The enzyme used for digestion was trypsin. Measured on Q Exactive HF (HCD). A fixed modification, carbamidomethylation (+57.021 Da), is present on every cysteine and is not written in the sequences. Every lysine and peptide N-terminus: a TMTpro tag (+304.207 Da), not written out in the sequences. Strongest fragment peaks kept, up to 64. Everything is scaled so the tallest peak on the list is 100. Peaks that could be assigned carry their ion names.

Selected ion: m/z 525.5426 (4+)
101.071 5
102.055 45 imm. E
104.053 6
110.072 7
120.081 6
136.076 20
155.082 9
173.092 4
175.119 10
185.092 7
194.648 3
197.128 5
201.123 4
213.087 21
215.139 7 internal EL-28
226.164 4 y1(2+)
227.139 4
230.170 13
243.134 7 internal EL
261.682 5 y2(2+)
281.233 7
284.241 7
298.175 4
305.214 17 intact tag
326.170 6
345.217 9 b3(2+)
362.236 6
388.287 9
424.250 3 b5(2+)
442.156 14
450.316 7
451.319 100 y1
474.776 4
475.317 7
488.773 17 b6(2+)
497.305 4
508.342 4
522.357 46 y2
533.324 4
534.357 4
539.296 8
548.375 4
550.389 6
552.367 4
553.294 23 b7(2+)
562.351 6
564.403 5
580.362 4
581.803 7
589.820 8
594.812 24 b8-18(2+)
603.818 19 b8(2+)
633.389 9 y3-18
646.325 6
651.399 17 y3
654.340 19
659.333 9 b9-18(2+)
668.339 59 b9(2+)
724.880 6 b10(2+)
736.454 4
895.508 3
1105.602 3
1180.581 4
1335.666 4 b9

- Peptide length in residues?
  It has 13 residues.

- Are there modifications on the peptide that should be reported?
  Negative.

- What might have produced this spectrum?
  RLDTGEETELEAK
Match confidence: secure

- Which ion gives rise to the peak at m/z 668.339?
  m/z 668.339 is b9(2+): the first 9 residues (RLDTGEETE), charge 2+.

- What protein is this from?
  NADPH-dependent thioredoxin reductase 3 (NTRC, O22229), residues 306 to 318 (shared; other genes: 2).

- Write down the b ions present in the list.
  b3, b5, b6, b7, b8, b9 and b10.

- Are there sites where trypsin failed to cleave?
  1 (after R1).